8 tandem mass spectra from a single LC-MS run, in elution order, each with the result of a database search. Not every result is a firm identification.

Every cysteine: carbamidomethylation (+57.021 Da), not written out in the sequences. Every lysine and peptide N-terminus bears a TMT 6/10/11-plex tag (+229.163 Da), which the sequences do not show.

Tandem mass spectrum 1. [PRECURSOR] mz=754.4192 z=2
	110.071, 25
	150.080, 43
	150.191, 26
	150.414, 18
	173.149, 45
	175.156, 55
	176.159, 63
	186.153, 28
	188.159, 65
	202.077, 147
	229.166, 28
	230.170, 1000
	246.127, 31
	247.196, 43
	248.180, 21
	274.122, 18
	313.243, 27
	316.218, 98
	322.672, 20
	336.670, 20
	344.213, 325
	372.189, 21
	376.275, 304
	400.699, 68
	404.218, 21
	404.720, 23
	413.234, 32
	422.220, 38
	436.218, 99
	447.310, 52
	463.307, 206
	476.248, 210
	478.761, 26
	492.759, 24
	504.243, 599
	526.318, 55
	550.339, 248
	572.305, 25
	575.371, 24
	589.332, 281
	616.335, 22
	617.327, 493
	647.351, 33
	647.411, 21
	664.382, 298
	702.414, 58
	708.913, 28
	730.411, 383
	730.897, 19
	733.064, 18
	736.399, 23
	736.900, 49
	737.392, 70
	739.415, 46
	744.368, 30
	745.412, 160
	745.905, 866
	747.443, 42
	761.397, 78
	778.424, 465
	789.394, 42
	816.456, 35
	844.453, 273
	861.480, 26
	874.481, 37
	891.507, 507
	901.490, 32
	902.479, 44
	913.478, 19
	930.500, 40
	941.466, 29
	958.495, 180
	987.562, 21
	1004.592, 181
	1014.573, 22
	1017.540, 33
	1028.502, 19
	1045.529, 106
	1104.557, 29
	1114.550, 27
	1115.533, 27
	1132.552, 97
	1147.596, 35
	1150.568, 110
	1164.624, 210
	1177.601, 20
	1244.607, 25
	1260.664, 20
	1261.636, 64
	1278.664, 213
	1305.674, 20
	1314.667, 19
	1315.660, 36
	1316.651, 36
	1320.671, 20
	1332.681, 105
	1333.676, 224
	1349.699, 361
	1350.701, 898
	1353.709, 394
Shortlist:
1. NCILNNSSK, probability 0.99
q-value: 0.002
Order not fixed by the main ion series: none
Fragment assignments: cleaved tag 230.170 | int. CI-CO 246.127 | int. CI 274.122 | a1 316.218 | b1 344.213 | y1 376.275 | y2 463.307 | a2 476.248 | b2 504.243 | y3 550.339 | a3 589.332 | b3 617.327 | y4-NH3 647.351 | y4 664.382 | a4 702.414 | b4 730.411 | prec-H2O++ 745.412 | prec-NH3++ 745.905 | y5-NH3 761.397 | y5 778.424 | a5 816.456 | b5 844.453 | y6-NH3 874.481 | y6 891.507 | a6 930.500 | b6-NH3 941.466 | b6 958.495 | y7-NH3 987.562 | y7 1004.592 | a7 1017.540 | b7-NH3 1028.502 | b7 1045.529 | b8-H2O 1114.550 | b8-NH3 1115.533 | b8 1132.552 | y8-NH3 1147.596 | y8 1164.624

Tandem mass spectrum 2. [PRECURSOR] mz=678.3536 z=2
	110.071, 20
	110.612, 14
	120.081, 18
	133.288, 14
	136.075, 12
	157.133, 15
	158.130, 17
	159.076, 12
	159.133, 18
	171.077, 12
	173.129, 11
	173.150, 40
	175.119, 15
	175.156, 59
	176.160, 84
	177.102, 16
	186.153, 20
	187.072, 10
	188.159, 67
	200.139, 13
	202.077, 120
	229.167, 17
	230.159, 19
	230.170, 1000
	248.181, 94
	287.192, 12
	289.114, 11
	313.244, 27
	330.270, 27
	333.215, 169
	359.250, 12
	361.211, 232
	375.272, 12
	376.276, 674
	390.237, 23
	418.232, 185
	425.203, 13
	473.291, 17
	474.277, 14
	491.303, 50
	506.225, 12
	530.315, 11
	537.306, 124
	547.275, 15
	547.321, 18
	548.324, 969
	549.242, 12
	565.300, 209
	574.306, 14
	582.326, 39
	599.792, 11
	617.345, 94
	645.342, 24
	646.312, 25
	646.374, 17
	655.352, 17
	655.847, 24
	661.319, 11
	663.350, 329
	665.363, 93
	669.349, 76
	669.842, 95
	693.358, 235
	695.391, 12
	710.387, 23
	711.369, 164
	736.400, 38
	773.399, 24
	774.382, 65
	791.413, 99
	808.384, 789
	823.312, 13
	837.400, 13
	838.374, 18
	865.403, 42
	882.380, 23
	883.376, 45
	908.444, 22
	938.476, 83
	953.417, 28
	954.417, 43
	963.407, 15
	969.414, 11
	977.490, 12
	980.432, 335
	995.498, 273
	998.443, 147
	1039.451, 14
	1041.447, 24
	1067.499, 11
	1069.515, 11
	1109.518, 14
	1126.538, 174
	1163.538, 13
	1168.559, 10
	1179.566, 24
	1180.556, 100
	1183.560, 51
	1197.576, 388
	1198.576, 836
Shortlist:
1. GMENFGDK, probability 0.40
2. GMENGFDK, probability 0.35
3. another sequence or form, probability 0.25
These differ by one swap of neighbours.
Fragment assignments (best match): Imm-F 120.081 | cleaved tag 230.170 | b1 287.192 | y1-NH3 359.250 | y1 376.276 | a2 390.237 | b2 418.232 | y2-H2O 473.291 | y2-NH3 474.277 | y2 491.303 | y3-H2O 530.315 | b3 547.275 | y3 548.324 | b4 661.319 | prec-H2O++ 669.349 | prec-NH3++ 669.842 | y4 695.391 | b5 808.384 | b6 865.403 | y6 938.476 | b7-NH3 963.407 | b7 980.432 | y7 1069.515

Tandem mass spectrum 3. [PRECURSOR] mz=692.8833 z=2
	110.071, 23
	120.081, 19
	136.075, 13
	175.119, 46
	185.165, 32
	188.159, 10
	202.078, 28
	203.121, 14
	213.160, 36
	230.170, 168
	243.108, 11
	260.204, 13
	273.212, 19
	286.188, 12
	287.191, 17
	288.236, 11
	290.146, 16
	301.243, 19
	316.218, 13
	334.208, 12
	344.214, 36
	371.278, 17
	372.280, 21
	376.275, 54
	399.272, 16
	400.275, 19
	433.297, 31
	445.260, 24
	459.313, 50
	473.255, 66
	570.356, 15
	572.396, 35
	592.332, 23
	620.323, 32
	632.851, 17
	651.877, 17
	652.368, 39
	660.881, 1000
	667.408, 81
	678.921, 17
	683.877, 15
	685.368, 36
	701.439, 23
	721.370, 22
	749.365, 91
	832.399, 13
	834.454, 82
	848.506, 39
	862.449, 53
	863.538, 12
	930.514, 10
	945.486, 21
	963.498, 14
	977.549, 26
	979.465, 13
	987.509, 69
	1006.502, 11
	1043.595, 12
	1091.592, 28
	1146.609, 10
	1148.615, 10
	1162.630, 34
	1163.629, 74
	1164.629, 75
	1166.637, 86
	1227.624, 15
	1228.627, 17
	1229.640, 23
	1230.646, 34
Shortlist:
1. NEFEIM[+15.9949]K, probability 0.90
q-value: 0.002
Order not fixed by the main ion series: none
Fragment assignments: Imm-F 120.081 | cleaved tag 230.170 | a1 316.218 | b1 344.214 | y1 376.275 | a2 445.260 | y2-CH4SO 459.313 | b2 473.255 | y3-CH4SO 572.396 | a3 592.332 | b3 620.323 | prec-CH4SO++ 660.881 | prec-H2O++ 683.877 | y4-CH4SO 701.439 | a4 721.370 | b4 749.365 | a5 834.454 | y5-CH4SO 848.506 | b5 862.449 | b6-CH4SO 945.486 | y6-CH4SO 977.549

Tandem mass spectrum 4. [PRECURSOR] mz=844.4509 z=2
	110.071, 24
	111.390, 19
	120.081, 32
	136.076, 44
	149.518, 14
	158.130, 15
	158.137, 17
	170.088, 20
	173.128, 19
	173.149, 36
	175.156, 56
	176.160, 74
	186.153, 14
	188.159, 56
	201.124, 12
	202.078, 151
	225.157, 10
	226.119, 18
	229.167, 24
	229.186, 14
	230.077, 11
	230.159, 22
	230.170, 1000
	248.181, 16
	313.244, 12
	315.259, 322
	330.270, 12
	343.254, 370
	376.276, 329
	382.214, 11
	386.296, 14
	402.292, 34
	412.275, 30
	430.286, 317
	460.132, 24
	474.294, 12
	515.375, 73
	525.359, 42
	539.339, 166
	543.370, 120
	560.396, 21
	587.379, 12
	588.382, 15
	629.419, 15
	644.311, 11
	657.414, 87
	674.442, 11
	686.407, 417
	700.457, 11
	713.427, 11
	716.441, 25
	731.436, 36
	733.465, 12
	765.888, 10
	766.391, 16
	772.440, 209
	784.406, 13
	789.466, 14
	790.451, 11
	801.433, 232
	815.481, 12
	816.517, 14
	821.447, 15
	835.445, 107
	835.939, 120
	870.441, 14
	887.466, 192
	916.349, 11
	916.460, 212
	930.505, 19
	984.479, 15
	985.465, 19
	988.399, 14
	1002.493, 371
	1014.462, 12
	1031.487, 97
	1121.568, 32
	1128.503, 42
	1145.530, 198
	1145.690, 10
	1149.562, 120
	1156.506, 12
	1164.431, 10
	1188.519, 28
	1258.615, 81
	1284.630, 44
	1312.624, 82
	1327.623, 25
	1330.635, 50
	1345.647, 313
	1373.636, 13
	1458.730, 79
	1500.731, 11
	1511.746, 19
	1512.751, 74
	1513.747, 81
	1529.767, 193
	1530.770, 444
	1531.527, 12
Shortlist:
1. ISINDDDFYK, probability 0.99
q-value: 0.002
Order not fixed by the main ion series: none
Fragment assignments: Imm-F 120.081 | Imm-Y 136.076 | int. SI-CO 173.128 | int. SI 201.124 | int. ND 230.077 | cleaved tag 230.170 | a1 315.259 | b1 343.254 | y1 376.276 | a2 402.292 | b2-H2O 412.275 | b2 430.286 | int. NDDD 460.132 | a3 515.375 | b3-H2O 525.359 | y2 539.339 | b3 543.370 | a4 629.419 | b4 657.414 | y3 686.407 | b5 772.440 | y4-NH3 784.406 | y4 801.433 | prec-H2O++ 835.445 | prec-NH3++ 835.939 | b6-NH3 870.441 | b6 887.466 | y5 916.460 | b7-H2O 984.479 | b7-NH3 985.465 | b7 1002.493 | y6-NH3 1014.462 | y6 1031.487 | a8 1121.568 | y7-NH3 1128.503 | y7 1145.530 | b8 1149.562 | y8 1258.615 | a9 1284.630 | b9 1312.624 | y9 1345.647

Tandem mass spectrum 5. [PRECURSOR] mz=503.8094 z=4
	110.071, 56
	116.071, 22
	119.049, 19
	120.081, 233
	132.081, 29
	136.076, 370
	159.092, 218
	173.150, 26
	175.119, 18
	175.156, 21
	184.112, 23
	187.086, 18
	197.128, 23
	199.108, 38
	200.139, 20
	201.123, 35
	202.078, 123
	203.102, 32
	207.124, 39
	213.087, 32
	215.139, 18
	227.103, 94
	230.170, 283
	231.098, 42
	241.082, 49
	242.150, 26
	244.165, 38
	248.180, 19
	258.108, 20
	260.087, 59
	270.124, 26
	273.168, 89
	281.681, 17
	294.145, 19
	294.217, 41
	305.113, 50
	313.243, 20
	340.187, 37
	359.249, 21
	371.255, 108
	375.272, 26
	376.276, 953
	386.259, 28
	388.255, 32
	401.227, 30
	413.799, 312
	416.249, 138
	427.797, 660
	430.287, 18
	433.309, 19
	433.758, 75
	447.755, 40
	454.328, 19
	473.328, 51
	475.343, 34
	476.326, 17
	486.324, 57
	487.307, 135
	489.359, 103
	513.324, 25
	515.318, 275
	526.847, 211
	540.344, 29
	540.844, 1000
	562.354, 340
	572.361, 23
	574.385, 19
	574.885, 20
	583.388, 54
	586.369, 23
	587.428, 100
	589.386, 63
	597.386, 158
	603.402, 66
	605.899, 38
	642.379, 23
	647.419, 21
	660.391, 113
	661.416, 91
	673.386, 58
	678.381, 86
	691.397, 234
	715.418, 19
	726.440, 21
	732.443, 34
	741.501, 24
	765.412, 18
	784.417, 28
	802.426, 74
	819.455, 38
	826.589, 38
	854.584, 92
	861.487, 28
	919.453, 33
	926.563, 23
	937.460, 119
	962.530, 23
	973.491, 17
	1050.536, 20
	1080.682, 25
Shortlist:
1. KPGIPELQEWK, probability 0.99
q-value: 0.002
Order not fixed by the main ion series: P2-G3
Fragment assignments: Imm-W 159.092 | int. PE-CO 199.108 | int. PE 227.103 | cleaved tag 230.170 | int. LQ 242.150 | int. QE 258.108 | y2-NH3++ 273.168 | y2++ 281.681 | b1++ 294.217 | int. IPE 340.187 | y1-NH3 359.249 | b3++ 371.255 | y1 376.276 | y4-H2O++ 401.227 | b4++ 427.797 | b5++ 476.326 | b6++ 540.844 | y2 562.354 | b1 587.428 | b7++ 597.386 | b8++ 661.416 | y3-H2O 673.386 | y3 691.397 | b3 741.501 | y4-NH3 802.426 | y4 819.455 | a4 826.589 | b4 854.584 | b6 1080.682

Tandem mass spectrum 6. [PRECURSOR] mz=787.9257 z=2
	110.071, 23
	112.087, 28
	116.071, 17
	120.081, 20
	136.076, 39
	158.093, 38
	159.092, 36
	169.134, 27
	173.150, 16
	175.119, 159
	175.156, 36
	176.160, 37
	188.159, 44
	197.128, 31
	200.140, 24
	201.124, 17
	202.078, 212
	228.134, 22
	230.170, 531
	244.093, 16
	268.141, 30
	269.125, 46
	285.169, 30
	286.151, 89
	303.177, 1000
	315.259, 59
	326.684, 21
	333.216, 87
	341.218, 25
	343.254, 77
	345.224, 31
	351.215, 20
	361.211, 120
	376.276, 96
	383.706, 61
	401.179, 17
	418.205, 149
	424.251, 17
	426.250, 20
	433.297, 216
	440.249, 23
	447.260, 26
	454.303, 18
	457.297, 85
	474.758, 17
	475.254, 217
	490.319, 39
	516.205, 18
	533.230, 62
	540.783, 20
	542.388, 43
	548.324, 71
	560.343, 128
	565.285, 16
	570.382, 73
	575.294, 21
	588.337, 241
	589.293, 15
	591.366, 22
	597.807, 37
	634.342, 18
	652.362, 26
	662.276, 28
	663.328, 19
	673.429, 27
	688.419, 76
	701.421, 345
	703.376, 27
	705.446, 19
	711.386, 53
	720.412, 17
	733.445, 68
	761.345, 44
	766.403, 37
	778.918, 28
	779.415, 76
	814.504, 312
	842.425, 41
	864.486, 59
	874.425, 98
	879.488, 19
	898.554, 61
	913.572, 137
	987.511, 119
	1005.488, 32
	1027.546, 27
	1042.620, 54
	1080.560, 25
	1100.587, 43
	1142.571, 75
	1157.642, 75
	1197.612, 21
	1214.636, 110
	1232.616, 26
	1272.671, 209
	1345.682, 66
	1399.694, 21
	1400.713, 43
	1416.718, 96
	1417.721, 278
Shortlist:
1. MNILLVEDDQR, probability 0.99
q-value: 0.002
Order not fixed by the main ion series: none
Fragment assignments: Imm-R-NH3 112.087 | y1-NH3 158.093 | y1 175.119 | int. NI-CO 200.140 | int. NI 228.134 | cleaved tag 230.170 | int. DQ 244.093 | y2-H2O 285.169 | y2-NH3 286.151 | y2 303.177 | a1 333.216 | int. NIL 341.218 | b1 361.211 | y3-NH3 401.179 | y3 418.205 | a2 447.260 | int. NILL 454.303 | b2 475.254 | y4-NH3 516.205 | y4 533.230 | a3 560.343 | b3 588.337 | y5 662.276 | a4 673.429 | b4 701.421 | y6 761.345 | prec-H2O++ 778.918 | prec-NH3++ 779.415 | b5 814.504 | y7 874.425 | b6 913.572 | y8 987.511 | b7 1042.620 | y9 1100.587 | b8 1157.642 | y10-NH3 1197.612 | y10 1214.636 | b9 1272.671

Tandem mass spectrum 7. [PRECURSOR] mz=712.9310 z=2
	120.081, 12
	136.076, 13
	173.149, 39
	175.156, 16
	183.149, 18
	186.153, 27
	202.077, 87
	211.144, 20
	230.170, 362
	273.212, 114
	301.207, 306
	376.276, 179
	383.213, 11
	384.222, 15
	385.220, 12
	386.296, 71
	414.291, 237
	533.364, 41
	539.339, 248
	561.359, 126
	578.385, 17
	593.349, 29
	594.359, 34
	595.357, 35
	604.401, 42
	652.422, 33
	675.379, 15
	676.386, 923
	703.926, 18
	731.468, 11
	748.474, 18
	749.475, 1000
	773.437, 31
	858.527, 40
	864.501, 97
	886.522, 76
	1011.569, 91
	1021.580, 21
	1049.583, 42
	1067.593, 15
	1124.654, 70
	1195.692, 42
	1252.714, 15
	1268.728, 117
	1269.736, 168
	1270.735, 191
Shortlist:
1. ALFDPIYK, probability 0.99
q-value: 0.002
Order not fixed by the main ion series: none
Fragment assignments: Imm-F 120.081 | Imm-Y 136.076 | int. PI-CO 183.149 | int. PI 211.144 | cleaved tag 230.170 | a1 273.212 | b1 301.207 | y1 376.276 | a2 386.296 | b2 414.291 | a3 533.364 | y2 539.339 | b3 561.359 | y3 652.422 | b4 676.386 | prec-H2O++ 703.926 | y4-H2O 731.468 | y4 749.475 | b5 773.437 | a6 858.527 | y5 864.501 | b6 886.522 | y6 1011.569 | b7 1049.583 | y7 1124.654

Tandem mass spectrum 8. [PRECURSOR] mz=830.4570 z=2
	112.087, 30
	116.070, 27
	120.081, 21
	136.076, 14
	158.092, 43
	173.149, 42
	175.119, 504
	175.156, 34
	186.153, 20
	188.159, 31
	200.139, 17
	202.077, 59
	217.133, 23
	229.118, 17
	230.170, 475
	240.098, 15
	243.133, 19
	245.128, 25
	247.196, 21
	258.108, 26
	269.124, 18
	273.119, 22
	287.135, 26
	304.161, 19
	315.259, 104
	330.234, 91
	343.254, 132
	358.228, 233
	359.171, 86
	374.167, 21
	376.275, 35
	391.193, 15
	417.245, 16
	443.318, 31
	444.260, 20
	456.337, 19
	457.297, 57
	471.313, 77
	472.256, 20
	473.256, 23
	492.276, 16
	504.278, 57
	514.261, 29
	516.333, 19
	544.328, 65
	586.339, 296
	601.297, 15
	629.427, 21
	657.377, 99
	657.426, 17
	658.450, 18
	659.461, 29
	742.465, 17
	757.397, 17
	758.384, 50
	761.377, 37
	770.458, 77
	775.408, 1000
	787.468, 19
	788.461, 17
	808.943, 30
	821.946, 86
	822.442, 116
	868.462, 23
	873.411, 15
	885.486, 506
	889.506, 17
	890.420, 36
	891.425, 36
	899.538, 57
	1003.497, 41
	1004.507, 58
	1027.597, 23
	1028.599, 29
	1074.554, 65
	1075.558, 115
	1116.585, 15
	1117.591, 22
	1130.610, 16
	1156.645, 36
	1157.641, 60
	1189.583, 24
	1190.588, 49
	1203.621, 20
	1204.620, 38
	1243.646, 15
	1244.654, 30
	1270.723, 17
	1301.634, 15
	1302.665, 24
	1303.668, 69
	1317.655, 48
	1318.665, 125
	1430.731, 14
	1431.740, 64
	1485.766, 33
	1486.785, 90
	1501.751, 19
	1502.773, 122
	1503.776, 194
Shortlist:
1. INSILEQELTDR, probability 0.99
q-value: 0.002
Order not fixed by the main ion series: T10-D11
Fragment assignments: Imm-R-NH3 112.087 | y1-NH3 158.092 | y1 175.119 | cleaved tag 230.170 | y2-NH3 273.119 | a1 315.259 | b1 343.254 | y3-NH3 374.167 | y3 391.193 | b2 457.297 | y4 504.278 | a3 516.333 | b3 544.328 | y6 761.377 | prec-NH3++ 821.946 | prec-NH3++ isotope 822.442 | y7 890.420 | y7 isotope 891.425 | b6 899.538 | y8 1003.497 | b7 1027.597 | b7 isotope 1028.599 | y9 1116.585 | b8 1156.645 | y10 1203.621 | y11 1317.655

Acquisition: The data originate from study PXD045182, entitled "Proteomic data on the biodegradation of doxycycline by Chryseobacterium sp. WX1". The analysed material came from Chryseobacterium sp. P567. The sample: strain: WX1; material: cells; time: 24 h; medium: doxycycline degradation medium. Digestion was done with trypsin. The mass spectrometer used was Orbitrap Exploris 480, with HCD as the fragmentation method.